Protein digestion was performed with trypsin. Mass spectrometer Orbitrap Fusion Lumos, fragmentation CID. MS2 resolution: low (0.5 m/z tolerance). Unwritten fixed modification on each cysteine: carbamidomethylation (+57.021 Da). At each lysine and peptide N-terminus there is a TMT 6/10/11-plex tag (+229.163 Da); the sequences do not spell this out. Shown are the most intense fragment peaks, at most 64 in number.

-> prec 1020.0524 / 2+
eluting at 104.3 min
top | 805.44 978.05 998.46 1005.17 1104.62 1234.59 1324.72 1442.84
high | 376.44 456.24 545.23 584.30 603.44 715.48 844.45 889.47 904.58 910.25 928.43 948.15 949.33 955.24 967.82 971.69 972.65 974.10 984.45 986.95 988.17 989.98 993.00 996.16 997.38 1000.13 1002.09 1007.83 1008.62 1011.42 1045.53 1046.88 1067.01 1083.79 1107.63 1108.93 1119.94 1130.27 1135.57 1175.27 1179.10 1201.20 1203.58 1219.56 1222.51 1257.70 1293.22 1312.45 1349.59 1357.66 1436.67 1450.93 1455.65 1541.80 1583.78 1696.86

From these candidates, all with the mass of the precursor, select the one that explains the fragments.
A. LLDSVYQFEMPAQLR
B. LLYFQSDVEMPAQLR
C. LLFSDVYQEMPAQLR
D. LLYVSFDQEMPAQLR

Answer: C

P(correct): 99%
Marked peaks: 805.44: b5; 1324.72: b9; 1234.59: y10; 1436.67: y12; 1696.86: y14; 715.48: y6; 1583.78: y13; 1455.65: b10; 603.44: b3; 972.65: y8; 1135.57: y9; 904.58: b6; 1349.59: y11; 584.30: y5; 844.45: y7; 456.24: b2